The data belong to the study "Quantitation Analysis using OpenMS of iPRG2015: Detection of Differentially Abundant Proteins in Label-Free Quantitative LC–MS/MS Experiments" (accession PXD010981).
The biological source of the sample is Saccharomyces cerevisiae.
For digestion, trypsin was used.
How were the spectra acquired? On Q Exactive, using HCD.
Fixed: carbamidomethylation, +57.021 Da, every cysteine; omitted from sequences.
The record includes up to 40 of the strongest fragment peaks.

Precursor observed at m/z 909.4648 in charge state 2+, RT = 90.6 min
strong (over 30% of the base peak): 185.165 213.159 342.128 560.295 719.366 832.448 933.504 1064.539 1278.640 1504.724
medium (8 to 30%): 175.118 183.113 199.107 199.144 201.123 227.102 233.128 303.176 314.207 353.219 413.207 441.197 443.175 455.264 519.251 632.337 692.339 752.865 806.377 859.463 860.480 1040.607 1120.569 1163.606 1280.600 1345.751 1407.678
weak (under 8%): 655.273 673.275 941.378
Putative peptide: LVTPEDVMTISSLEQR
Certainty: confident
Runners-up: none
Calculated mass: 1816.9241 Da | Precursor mass error: -5.0 ppm | Share of listed intensity explained: 77% | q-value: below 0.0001 | Neutral mass: 1816.915 Da | Stretches of unproven order: L1-V2, S12-E14
Peak assignments: 175.118 is y1, 183.113 is VT-H2O internal, 185.165 is a2, 199.107 is TP internal, 201.123 is VT internal, 213.159 is b2, 227.102 is PE internal, 303.176 is y2, 314.207 is b3, 342.128 is PED internal, 441.197 is PEDV internal, 443.175 is TPED internal, 632.337 is y5, 719.366 is y6, 752.865 is y13²⁺, 832.448 is y7, 933.504 is y8, 1064.539 is y9, 1163.606 is y10, 1278.640 is y11, 1407.678 is y12, 1504.724 is y13